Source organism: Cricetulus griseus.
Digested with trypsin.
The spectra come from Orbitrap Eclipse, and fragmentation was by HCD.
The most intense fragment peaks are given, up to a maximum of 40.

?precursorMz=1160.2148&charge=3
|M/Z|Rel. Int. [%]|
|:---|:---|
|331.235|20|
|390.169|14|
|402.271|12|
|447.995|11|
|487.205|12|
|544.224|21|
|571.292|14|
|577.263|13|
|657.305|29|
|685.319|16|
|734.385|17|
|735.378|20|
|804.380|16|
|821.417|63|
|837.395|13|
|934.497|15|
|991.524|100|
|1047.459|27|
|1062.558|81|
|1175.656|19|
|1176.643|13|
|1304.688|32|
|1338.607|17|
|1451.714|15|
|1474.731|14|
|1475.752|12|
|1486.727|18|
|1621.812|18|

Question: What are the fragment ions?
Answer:
ion	m/z
y_3 +IAK	331.235
y_4 +A	402.271
y_7 +C[Carbamidomethyl]AT	734.385
y_8 +S	821.417
y_9 +L	934.497
y_10 +G	991.524
y_11 +A	1062.558
y_12 +L	1175.656
y_13 +E	1304.688
y_14 +M[Oxidation]	1451.714
b_5	544.224
b_6 +L	657.305
b_7 +F	804.380
b_9 +NE	1047.459
int LM[Oxidation]E	390.169
int DEEL	487.205

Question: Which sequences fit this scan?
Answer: AVDEELFNEYQFSVDQLM[Oxidation]ELAGLSC[Carbamidomethyl]ATAIAK (very strong, 99%)